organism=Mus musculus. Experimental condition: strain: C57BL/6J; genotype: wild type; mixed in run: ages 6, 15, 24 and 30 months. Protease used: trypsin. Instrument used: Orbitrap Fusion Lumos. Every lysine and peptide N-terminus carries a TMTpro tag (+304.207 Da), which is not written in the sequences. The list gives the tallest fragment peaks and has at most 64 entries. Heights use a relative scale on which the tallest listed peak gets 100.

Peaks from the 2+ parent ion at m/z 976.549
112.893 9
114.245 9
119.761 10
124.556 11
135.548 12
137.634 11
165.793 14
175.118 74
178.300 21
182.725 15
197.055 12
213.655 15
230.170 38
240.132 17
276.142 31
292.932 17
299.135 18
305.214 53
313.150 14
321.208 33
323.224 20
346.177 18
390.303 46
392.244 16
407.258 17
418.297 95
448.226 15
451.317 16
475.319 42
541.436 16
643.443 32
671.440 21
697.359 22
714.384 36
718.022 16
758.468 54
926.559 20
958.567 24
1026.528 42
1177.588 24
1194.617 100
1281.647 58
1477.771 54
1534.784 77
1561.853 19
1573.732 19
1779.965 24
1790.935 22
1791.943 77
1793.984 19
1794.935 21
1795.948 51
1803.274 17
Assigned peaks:
175.118: y1
299.135: internal-PNS
305.214: tag ion
313.150: internal-PSQ
390.303: a1
418.297: b1
475.319: b2
643.443: a4
671.440: b4
697.359: y6-17
714.384: y6
758.468: b5
926.559: b7
1026.528: y9
1177.588: y11-17
1194.617: y11
1281.647: y12
1477.771: y14
1534.784: y15
Candidates:
  LGPVSPAPSQPNSQIR (strong, 90%)
Modifications: only the fixed ones
Chemical formula: C79[13C]7H143N23[15N]2O26
Share of listed intensity explained: 56%
Bonds covered: 7 of 15
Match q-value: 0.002
Source protein: Death-inducer obliterator 1 (Dido1, Q8C9B9)
Protein positions: 653-668